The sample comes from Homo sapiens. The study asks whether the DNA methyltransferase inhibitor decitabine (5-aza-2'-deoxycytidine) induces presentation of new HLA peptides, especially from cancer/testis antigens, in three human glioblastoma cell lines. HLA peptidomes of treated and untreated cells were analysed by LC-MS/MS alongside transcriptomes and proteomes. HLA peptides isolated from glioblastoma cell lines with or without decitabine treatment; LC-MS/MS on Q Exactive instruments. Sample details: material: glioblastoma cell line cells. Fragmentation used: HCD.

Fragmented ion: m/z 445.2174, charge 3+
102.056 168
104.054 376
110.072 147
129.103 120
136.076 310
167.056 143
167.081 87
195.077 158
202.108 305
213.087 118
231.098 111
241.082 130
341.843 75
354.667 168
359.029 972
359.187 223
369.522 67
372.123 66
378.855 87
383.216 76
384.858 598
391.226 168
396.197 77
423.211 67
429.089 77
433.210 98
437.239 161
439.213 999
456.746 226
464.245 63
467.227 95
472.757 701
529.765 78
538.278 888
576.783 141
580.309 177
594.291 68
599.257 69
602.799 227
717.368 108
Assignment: EEMARHLREY (confidence 0.90)
PTMs: none | Chemical formula: C56H88N18O18S | Calculated monoisotopic mass: 1332.6245 Da | Error: +4.4 ppm | Share of listed intensity explained: 59% | Observed mass: 1332.630 Da | Order not fixed by the main ion series: R8-E9
Peak annotations:
102.056 168 "a1"
104.054 376 "imm M"
110.072 147 "imm H"
129.103 120 "?"
136.076 310 "imm Y"
167.056 143 "?"
167.081 87 "?"
195.077 158 "?"
202.108 305 "?"
213.087 118 "?"
231.098 111 "a2"
241.082 130 "b2-H2O"
341.843 75 "?"
354.667 168 "?"
359.029 972 "?"
359.187 223 "y5++"
369.522 67 "?"
372.123 66 "b3-H2O"
378.855 87 "?"
383.216 76 "?"
384.858 598 "?"
391.226 168 "?"
396.197 77 "?"
423.211 67 "?"
429.089 77 "?"
433.210 98 "?"
437.239 161 "y6++"
439.213 999 "prec-H2O+++"
456.746 226 "?"
464.245 63 "y7-NH3++"
467.227 95 "y3"
472.757 701 "y7++"
529.765 78 "y8-NH3++"
538.278 888 "y8++"
576.783 141 "b9++"
580.309 177 "y4"
594.291 68 "y9-NH3++"
599.257 69 "b5-H2O"
602.799 227 "y9++"
717.368 108 "y5"